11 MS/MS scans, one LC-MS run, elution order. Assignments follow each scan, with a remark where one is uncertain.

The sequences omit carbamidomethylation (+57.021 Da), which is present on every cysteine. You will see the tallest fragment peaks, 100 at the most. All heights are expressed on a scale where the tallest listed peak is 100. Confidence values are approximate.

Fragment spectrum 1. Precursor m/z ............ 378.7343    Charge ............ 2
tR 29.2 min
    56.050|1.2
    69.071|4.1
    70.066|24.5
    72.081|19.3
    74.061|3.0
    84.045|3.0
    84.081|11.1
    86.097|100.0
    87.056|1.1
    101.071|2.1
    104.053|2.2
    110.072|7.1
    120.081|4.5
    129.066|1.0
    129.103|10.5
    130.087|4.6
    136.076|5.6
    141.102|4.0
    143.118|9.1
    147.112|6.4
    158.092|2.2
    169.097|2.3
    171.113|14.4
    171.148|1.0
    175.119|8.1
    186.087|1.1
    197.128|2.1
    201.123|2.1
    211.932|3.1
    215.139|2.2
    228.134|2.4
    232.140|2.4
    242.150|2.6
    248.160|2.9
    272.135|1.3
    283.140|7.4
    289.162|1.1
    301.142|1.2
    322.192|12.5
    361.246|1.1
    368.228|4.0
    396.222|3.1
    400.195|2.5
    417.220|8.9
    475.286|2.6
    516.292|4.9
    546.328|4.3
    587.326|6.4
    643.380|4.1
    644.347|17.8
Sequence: IPANITK, 95%
Peak annotations: imm. P 70.066; imm. T 74.061; imm. K-17 84.081; imm. L/I 86.097; imm. N 87.056; y1-18 129.103; y1-17 130.087; internal PA-28 141.102; y1 147.112; internal AN-28 158.092; internal PA 169.097; internal AN 186.087; internal IT-18 197.128; internal IT 215.139; internal NI 228.134; y2 248.160; internal PAN 283.140; y6(2+) 322.192; y3 361.246; a4 368.228; b4 396.222; y4 475.286; y5 546.328; y6 643.380

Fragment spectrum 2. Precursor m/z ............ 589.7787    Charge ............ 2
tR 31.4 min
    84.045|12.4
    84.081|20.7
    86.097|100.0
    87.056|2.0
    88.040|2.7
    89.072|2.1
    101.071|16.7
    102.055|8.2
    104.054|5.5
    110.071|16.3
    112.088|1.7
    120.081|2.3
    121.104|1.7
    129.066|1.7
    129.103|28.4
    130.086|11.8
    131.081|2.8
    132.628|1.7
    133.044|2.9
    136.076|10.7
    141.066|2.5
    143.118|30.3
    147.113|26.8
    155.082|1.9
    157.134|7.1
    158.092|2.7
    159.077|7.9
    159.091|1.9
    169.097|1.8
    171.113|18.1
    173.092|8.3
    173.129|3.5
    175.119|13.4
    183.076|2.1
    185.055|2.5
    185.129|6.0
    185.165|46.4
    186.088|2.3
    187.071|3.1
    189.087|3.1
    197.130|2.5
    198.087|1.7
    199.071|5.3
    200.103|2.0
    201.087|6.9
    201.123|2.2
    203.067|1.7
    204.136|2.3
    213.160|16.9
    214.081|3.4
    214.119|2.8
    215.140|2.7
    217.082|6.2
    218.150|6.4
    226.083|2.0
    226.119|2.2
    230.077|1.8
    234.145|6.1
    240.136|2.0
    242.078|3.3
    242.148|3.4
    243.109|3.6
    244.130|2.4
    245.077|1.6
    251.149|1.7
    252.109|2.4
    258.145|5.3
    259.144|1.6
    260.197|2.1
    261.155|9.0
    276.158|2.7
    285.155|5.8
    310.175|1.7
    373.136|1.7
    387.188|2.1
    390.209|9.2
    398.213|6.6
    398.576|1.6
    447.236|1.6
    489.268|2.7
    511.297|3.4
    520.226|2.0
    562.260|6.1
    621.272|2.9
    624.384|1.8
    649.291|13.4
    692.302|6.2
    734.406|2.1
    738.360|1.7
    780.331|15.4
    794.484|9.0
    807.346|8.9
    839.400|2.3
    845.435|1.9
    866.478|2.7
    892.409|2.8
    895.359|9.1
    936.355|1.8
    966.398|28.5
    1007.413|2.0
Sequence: VIADMSGDNTR, 95%
Peak annotations: imm. L/I 86.097; imm. N 87.056; imm. D 88.040; imm. M 104.054; imm. R-17 112.088; y1-17 158.092; y1 175.119; a2 185.165; b2 213.160; y2-17 259.144; y3 390.209; y5 562.260; y6 649.291; y7 780.331; y8 895.359; y9 966.398
Further peaks fit a co-eluting peptide: GLAEDATDEEK [z=2] - y1 147.113; b2 171.113; b3 242.148; y2 276.158; y4 520.226; y5 621.272; y9 1007.413

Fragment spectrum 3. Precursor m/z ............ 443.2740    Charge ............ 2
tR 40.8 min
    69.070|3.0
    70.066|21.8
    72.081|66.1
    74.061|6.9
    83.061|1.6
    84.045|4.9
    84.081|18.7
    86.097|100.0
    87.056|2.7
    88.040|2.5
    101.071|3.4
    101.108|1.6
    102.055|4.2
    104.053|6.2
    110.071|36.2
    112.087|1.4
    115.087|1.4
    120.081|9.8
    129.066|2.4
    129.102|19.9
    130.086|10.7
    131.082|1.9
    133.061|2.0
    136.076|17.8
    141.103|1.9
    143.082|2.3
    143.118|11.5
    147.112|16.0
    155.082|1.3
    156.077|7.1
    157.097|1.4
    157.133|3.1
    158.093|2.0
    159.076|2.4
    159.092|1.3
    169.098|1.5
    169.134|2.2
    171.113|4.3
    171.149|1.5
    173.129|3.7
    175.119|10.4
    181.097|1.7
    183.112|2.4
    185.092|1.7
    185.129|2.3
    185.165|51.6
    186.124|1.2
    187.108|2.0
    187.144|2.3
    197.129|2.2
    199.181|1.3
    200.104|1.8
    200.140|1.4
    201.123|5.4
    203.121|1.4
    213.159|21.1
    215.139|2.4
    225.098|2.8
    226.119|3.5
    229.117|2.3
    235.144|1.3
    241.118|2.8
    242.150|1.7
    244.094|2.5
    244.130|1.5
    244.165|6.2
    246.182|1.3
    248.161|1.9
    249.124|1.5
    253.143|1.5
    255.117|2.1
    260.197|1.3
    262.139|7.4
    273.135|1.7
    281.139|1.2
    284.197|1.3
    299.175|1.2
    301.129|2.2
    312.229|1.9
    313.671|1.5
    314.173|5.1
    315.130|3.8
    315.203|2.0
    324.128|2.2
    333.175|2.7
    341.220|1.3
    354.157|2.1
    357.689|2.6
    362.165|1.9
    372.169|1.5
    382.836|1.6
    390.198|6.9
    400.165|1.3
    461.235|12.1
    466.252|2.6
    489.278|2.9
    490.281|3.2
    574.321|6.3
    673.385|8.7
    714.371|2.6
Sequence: VIVIAGADK, 98%
Peak annotations: imm. V 72.081; imm. K-17 84.081; imm. L/I 86.097; imm. D 88.040; internal AG-28 101.071; imm. K 101.108; internal AG 129.066; y1-18 129.102; y1-17 130.086; y1 147.112; internal IA-28 157.133; internal IA 185.129; a2 185.165; internal AGA 200.104; b2 213.159; internal IAG 242.150; internal GAD 244.094; y2-18 244.130; y2 262.139; internal VIA 284.197; b3 312.229; internal AGAD 315.130; y3 333.175; internal VIAG 341.220; y4 390.198; y5 461.235; y6 574.321; y7 673.385

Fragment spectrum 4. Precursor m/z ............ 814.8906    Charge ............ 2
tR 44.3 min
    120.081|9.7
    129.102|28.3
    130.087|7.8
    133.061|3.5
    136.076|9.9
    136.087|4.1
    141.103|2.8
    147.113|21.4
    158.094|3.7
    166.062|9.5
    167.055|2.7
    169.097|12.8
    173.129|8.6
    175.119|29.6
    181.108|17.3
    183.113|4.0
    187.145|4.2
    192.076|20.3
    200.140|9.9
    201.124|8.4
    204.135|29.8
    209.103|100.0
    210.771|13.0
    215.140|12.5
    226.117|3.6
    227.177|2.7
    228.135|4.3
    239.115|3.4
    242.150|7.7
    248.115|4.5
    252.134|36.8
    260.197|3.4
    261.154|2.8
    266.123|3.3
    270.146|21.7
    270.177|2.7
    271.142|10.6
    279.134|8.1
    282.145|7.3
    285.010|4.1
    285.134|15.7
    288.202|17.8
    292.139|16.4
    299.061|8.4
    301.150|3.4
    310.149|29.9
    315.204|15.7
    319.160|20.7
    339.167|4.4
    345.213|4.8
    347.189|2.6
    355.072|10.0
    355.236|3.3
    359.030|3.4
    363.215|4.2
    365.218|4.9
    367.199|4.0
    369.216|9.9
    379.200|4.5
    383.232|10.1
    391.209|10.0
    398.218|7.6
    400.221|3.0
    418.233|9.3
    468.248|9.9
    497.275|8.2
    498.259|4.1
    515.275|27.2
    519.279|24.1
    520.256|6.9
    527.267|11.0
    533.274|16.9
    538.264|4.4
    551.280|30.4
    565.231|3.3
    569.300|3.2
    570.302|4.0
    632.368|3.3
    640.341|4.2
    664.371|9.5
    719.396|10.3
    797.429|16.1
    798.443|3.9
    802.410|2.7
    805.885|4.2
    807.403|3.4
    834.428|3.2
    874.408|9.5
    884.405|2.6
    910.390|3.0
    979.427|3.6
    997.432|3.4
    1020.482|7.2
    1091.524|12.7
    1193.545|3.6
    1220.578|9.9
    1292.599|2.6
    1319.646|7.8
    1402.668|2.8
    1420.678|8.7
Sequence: no reliable match

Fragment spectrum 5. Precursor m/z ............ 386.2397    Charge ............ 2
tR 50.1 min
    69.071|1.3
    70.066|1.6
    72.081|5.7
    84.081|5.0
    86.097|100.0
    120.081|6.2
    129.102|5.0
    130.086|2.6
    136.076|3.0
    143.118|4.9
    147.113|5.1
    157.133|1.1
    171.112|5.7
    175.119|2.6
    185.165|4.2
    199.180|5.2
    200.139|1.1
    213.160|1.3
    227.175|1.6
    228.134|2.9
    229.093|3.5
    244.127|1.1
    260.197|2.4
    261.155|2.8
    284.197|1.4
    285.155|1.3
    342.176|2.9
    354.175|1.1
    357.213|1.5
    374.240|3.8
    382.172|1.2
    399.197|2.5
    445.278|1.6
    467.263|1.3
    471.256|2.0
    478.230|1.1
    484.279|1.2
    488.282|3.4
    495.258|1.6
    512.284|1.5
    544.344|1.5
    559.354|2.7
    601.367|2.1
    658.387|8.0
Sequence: LGLNNLK, 90%
Peak annotations: imm. K-17 84.081; imm. L/I 86.097; y1-18 129.102; y1-17 130.086; a2 143.118; y1 147.113; b2 171.112; internal LN-28 200.139; internal LN 228.134; internal NN 229.093; y2 260.197; b3 284.197; internal GLN 285.155; internal LNN 342.176; y3-17 357.213; y3 374.240; internal GLNN 399.197; y4-17 471.256; y4 488.282; b5-17 495.258; b5 512.284; y5 601.367; y6 658.387

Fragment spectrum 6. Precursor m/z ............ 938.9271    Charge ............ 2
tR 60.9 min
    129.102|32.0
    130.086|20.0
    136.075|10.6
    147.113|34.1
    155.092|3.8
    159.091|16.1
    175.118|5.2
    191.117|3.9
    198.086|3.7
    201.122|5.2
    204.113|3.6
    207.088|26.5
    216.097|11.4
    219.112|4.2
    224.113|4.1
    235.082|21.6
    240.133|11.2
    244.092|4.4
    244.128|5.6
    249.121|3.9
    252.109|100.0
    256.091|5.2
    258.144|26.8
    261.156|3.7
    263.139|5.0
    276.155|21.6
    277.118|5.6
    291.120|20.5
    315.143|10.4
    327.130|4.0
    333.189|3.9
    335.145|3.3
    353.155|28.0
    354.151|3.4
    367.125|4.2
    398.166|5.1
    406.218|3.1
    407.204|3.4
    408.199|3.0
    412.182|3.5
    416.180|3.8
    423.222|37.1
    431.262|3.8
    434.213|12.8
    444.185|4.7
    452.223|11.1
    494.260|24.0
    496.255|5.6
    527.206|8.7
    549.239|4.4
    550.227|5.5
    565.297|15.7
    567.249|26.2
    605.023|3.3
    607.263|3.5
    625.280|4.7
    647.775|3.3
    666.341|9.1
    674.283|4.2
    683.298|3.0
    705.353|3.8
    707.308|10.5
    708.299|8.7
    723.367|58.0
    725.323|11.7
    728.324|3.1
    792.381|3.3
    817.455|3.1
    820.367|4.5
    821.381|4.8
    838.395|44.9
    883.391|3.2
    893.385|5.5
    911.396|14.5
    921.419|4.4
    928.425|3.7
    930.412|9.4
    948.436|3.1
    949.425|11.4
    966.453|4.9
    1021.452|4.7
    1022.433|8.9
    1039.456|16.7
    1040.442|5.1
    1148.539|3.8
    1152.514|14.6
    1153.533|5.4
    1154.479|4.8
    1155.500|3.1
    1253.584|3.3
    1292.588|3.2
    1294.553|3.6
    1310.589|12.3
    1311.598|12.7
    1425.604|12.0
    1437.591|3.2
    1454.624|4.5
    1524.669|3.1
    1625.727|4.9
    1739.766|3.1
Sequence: HDTVDGTWQNGTAAFEK, 99%
Peak annotations: y1-18 129.102; y1-17 130.086; y1 147.113; imm. W 159.091; b2-18 235.082; internal TAA 244.128; y2-18 258.144; y2 276.155; y3 423.222; y4 494.260; b5-18 550.227; y5 565.297; b12-18(2+) 647.775; y6 666.341; b13-18(2+) 683.298; y7-18 705.353; b7-18 708.299; y7 723.367; parent-17(2+) 930.412; y9-17 948.436; b9-18 1022.433; b9 1040.442; b10 1154.479; y12-17 1292.588; b12-18 1294.553; b14-17 1437.591; b14 1454.624

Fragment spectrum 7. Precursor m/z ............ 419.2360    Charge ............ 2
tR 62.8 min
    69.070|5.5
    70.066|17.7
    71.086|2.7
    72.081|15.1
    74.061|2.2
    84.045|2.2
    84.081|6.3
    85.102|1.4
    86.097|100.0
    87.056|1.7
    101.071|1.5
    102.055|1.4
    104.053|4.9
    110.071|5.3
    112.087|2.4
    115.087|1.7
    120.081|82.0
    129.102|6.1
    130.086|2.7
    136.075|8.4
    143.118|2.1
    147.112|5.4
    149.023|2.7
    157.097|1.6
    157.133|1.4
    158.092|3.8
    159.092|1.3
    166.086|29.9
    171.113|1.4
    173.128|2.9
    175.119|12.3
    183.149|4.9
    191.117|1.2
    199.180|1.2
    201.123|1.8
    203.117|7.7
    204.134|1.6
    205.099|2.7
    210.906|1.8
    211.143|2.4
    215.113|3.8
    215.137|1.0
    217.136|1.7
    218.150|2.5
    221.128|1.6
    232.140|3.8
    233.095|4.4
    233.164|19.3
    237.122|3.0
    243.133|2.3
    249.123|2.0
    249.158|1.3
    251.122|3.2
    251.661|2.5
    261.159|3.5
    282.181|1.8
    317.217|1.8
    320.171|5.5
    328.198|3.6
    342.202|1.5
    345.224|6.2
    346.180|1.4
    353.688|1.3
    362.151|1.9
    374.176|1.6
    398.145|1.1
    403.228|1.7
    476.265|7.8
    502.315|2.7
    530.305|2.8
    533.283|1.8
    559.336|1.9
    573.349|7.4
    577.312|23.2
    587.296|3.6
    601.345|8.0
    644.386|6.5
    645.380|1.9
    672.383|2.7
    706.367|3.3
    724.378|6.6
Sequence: IFTMIGR, 95%
Peak annotations: imm. T 74.061; imm. L/I 86.097; imm. M 104.053; imm. R-17 112.087; imm. F 120.081; internal IG-28 143.118; y1-17 158.092; internal IG 171.113; y1 175.119; internal TM-28 205.099; y2-17 215.113; internal FT-28 221.128; y2 232.140; internal TM 233.095; a2 233.164; internal FT 249.123; b2 261.159; y3-17 328.198; y3 345.224; internal TMI 346.180; y6-18(2+) 353.688; y4 476.265; y5 577.312; y6-18 706.367; y6 724.378

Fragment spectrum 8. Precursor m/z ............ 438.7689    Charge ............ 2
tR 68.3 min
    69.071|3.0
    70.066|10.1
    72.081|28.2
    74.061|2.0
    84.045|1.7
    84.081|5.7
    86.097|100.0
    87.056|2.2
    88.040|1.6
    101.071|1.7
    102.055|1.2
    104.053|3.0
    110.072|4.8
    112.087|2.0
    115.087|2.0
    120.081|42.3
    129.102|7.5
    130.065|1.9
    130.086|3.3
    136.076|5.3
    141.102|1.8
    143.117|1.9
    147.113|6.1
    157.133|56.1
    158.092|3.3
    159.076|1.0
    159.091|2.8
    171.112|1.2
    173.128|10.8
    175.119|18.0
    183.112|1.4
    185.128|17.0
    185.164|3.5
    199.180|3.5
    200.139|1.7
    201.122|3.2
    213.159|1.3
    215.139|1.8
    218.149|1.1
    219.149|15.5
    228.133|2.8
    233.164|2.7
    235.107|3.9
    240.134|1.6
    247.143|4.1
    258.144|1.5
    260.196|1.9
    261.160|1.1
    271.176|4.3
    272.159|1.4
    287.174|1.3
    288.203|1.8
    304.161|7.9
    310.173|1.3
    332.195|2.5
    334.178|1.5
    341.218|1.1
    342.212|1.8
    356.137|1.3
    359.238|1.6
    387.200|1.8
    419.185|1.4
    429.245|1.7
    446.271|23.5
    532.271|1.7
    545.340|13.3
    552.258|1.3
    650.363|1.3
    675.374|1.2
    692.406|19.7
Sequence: AIFVSALR, 90%
Peak annotations: imm. V 72.081; imm. L/I 86.097; imm. R-17 112.087; imm. F 120.081; a2 157.133; y1-17 158.092; internal SA 159.076; y1 175.119; b2 185.128; internal FV-28 219.149; internal IF-28 233.164; internal VSA-18 240.134; internal FV 247.143; internal VSA 258.144; internal IF 261.160; y2-17 271.176; internal SAL 272.159; y2 288.203; b3 332.195; internal FVS 334.178; y3-17 342.212; y3 359.238; y4-17 429.245; y4 446.271; y5 545.340; y6-17 675.374; y6 692.406

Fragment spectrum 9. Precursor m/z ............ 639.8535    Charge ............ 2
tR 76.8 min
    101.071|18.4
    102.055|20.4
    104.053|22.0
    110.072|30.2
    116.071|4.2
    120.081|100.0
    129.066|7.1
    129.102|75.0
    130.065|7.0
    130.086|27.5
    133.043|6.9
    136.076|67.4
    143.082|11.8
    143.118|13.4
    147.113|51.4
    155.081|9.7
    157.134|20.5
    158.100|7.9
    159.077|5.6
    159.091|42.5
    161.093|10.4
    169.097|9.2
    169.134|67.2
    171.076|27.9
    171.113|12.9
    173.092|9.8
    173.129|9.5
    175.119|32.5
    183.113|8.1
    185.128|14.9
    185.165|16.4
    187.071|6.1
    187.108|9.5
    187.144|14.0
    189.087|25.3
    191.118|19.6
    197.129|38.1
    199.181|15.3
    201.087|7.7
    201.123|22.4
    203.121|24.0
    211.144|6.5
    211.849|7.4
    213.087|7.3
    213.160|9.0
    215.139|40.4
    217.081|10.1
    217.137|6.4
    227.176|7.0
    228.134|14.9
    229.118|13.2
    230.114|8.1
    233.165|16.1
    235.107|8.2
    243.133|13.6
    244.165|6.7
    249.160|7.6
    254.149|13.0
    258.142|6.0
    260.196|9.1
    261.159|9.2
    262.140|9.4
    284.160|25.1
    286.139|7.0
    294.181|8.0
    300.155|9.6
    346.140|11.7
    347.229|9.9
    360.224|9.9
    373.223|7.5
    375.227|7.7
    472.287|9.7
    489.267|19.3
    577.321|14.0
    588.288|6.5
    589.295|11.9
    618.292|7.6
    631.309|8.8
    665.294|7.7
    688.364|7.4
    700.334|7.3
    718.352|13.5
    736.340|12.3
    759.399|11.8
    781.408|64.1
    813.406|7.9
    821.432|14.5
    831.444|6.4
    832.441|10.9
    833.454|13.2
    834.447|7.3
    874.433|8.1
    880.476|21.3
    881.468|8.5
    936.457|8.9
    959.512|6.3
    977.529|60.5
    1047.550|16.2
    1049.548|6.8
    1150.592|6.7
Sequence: STIPVGFTESIK, 98%
Peak annotations: imm. E 102.055; imm. F 120.081; y1-18 129.102; y1-17 130.086; y1 147.113; a2 161.093; b2-18 171.076; b2 189.087; internal PVG 254.149; y2 260.196; b3-18 284.160; y3 347.229; y9(2+) 489.267; y5 577.321; internal PVGFTE 631.309; y7 781.408; y8 880.476; y9-18 959.512; y9 977.529

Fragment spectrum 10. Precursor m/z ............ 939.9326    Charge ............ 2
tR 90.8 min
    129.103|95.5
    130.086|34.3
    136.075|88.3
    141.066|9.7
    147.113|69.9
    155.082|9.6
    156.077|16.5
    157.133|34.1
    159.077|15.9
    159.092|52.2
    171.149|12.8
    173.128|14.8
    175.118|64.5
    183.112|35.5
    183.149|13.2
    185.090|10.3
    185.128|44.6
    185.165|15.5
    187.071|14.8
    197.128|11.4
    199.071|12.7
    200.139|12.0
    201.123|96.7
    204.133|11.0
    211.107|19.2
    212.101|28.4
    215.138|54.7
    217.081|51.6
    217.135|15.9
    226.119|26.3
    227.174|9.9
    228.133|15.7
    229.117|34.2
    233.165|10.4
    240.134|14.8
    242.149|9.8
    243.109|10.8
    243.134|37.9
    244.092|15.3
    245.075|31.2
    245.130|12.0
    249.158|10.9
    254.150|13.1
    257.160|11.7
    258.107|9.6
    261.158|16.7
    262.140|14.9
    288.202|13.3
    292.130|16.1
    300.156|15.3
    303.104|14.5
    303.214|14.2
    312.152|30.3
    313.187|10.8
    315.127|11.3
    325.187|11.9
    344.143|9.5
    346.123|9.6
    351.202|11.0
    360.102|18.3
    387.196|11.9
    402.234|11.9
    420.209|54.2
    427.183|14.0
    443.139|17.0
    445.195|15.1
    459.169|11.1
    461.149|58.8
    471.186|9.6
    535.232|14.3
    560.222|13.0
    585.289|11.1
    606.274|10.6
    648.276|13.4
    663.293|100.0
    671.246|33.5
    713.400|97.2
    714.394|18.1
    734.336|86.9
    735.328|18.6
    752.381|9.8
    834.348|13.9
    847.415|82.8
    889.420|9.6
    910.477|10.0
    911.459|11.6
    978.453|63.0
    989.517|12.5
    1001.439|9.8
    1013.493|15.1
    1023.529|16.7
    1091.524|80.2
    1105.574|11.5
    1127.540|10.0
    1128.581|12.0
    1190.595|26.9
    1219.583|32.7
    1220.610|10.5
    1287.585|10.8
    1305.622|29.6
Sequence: EVTDEDVLMLAGADSADK, 99%
Peak annotations: y1-18 129.103; y1-17 130.086; y1 147.113; a2 201.123; b2-18 211.107; b2 229.117; internal LAG 242.149; internal GAD 244.092; y2 262.140; b3-18 312.152; internal LAGA 313.187; internal AGAD 315.127; internal EDV 344.143; internal TDE 346.123; internal DED 360.102; y4 420.209; b4-18 427.183; b4 445.195; internal DEDV 459.169; internal TDED 461.149; y5 535.232; y6 606.274; y7 663.293; b6-18 671.246; y8 734.336; y9 847.415; y10 978.453; y11 1091.524; b10-18 1127.540; y12 1190.595; y13 1305.622

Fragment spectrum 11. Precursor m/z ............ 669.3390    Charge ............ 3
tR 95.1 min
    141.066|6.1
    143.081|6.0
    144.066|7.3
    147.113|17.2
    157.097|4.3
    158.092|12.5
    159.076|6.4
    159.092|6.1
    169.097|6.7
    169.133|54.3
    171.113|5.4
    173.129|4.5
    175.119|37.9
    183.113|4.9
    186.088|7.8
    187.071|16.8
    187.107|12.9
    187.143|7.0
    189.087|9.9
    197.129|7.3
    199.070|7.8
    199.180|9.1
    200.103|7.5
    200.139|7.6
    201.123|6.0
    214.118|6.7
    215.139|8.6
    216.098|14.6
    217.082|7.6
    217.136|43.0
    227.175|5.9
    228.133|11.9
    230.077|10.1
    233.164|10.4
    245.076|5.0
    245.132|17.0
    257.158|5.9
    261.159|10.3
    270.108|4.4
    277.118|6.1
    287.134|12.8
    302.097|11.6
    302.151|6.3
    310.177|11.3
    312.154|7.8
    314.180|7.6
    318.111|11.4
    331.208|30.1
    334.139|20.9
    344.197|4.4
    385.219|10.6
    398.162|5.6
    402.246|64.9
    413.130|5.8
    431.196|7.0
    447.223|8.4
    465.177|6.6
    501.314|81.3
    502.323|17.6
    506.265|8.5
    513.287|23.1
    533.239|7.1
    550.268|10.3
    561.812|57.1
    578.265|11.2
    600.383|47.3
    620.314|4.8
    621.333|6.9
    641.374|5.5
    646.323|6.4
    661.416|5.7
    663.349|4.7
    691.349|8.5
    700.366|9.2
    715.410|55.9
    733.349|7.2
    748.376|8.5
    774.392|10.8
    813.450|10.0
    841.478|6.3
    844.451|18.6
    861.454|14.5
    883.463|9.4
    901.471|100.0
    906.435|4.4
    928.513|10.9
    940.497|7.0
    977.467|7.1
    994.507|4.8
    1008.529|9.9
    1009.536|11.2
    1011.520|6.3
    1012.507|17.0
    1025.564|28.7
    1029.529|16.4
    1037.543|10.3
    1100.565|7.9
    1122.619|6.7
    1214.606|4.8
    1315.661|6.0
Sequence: unassigned

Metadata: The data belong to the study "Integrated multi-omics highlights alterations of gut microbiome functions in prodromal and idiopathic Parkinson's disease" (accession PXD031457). Fecal proteins reduced (DTT), alkylated (iodoacetamide), SP3 bead clean-up, trypsin digestion, two peptide elution fractions; nanoLC on Acclaim PepMap C18 coupled via TriVersa NanoMate to Q Exactive HF, full MS 350-1550 m/z at 120,000 resolution, label-free. The protein sample was treated with trypsin for digestion. Acquisition instrument: Q Exactive HF.